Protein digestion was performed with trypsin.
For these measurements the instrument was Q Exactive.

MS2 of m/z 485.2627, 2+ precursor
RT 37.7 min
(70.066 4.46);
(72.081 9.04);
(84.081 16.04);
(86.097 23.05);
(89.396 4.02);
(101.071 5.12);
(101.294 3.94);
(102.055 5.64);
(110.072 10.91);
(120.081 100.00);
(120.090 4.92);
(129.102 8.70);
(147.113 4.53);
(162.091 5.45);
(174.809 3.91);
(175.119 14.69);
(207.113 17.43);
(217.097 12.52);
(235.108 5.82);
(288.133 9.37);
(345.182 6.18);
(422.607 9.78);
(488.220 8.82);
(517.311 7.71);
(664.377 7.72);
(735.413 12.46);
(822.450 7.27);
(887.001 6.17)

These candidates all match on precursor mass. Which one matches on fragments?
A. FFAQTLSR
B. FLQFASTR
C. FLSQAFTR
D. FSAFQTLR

D; FSAFQTLR.

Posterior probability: 99%
Fragment assignments:
imm F	120.081
imm L/I	86.097
a2	207.113
y1	175.119
b2-H2O	217.097
y6	735.413
b3-H2O	288.133
y5	664.377
y4	517.311
y7	822.450
b2	235.108
imm Q	101.071